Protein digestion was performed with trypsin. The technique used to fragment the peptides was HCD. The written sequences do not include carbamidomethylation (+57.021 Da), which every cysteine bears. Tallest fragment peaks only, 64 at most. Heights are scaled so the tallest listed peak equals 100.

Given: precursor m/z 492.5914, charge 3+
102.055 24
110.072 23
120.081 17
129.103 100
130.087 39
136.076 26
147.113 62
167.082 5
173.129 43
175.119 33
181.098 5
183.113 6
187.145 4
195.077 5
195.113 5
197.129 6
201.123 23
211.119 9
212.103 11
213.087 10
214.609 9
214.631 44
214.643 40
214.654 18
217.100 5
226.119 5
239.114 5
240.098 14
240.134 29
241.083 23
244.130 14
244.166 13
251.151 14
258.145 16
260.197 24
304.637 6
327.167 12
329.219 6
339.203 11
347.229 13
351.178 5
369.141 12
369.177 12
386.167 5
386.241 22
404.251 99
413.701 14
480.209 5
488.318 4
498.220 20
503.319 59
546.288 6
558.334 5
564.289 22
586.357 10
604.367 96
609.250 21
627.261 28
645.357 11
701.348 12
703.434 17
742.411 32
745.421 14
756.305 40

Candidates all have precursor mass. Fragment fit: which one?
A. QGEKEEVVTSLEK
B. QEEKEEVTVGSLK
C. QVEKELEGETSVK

Best fit: B
b and y ions matched: 1 for A, 7 for B and 1 for C.

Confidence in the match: 99%
Annotated peaks:
| m/z | ion |
|---|---|
| 102.055 | imm(E) |
| 129.103 | y1-18 |
| 130.087 | y1-17 |
| 147.113 | y1 |
| 173.129 | internal-VT-28 |
| 183.113 | internal-VT-18 |
| 201.123 | internal-VT |
| 226.119 | internal-VGS-18 |
| 240.098 | b2-18 |
| 240.134 | internal-EK-18 |
| 241.083 | b2-17 |
| 244.130 | internal-VGS |
| 258.145 | internal-EK |
| 260.197 | y2 |
| 329.219 | y3-18 |
| 347.229 | y3 |
| 369.141 | b3-18 |
| 386.241 | y4-18 |
| 404.251 | y4 |
| 498.220 | b4-17 |
| 503.319 | y5 |
| 586.357 | y6-18 |
| 604.367 | y6 |
| 627.261 | b5-17 |
| 703.434 | y7 |
| 756.305 | b6-17 |